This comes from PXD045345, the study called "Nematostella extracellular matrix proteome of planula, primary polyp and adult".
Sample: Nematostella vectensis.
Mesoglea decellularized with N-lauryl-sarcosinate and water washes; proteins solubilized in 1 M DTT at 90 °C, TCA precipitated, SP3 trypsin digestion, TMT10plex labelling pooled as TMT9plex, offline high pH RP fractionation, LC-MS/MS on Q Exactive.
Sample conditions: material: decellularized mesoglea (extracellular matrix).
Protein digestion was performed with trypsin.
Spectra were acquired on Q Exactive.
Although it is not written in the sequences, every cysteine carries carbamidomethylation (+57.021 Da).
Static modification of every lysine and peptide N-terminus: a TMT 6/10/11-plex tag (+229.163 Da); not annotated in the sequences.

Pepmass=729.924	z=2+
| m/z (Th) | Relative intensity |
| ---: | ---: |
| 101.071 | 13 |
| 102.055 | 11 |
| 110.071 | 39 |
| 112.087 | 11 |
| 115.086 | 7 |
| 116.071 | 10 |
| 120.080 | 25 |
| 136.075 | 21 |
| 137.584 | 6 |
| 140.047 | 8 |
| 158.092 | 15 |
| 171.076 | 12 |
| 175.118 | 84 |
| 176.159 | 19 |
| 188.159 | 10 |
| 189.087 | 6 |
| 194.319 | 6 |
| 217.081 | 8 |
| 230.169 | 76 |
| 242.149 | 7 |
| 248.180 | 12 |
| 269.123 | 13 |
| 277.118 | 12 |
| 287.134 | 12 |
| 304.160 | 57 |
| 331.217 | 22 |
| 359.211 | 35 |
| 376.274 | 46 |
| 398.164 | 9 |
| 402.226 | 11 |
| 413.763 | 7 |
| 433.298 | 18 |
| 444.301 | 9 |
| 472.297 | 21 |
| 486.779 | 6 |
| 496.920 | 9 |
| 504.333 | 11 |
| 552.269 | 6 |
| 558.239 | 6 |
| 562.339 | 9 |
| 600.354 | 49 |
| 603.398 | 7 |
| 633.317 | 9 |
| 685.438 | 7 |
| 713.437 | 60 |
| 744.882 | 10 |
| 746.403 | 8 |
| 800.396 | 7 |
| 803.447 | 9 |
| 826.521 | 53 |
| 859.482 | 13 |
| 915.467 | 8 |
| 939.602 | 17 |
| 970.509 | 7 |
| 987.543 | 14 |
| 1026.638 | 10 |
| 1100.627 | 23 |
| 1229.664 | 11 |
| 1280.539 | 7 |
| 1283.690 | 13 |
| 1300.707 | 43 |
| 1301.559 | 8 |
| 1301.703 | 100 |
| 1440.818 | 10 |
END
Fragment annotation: y1+ +R 175.12, y2+ +E 304.16, y5+ +LSE 633.32, y6+ +L 746.40, y7+ +L 859.48, y8+ +Q 987.54, y9+ +L 1100.63, b1+ +E 359.21, b2+ +L 472.30, b3+ +Q 600.35, b4+ +L 713.44, b5+ +L 826.52, b6+ +L 939.60, b7+ +S 1026.64, y1-NH3+ 158.09, y2-NH3+ 287.13, y8-NH3+ 970.51, a1+ 331.22, a2+ 444.30, a4+ 685.44, internal SE-CO 189.09, internal SE 217.08, internal LQ 242.15, immonium Q 101.07, immonium E 102.06, immonium R-NH3 112.09, intact tag 230.17
Possible sequences:
- ELQLLLSEER (0.99)
Mods: only the fixed ones; Calculated mass: 1457.8292 Da; Cleavages seen: 9 of 9; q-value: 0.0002; Precursor neutral mass: 1457.833 Da; Residues the ladder does not order: none